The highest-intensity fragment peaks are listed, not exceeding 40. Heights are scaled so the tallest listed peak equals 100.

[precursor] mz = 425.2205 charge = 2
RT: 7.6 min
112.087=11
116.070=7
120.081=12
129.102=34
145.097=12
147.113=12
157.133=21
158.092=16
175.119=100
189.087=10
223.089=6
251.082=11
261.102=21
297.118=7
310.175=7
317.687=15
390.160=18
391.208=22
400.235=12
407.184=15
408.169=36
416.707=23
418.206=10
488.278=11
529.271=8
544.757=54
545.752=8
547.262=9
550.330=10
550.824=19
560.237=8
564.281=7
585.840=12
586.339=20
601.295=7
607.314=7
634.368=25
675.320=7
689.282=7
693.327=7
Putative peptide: REGGFQR
Est. probability: 0.95
Alternative assignments: -
Modifications: none
Mass error: +1.4 ppm
Intensity explained: 28%
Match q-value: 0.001
Source protein: Pseudouridine synthase (Amuc_0242, B2UMD6)
Taxon: Akkermansia muciniphila
Precursor neutral mass: 848.426 Da
Residues whose order the peaks leave open: E2-F5
Ion assignments: y1 at 175.119 | y6 at 693.327 | b5 at 547.262 | b6 at 675.320 | y1-17 at 158.092 | p-17^2 at 416.707 | imm R-17 at 112.087 | imm F at 120.081

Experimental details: The sample originates from Akkermansia muciniphila ATCC BAA-835. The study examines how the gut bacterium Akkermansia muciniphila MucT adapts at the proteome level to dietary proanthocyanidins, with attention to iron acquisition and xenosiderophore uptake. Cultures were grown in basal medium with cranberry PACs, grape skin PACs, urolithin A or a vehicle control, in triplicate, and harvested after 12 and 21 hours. Sample conditions: strain: MucT (ATCC BAA-835); material: cells; medium: basal medium; treatment: vehicle control; time: 21 h. The protease here was trypsin. Recorded with HCD fragmentation (instrument: Orbitrap Exploris 480).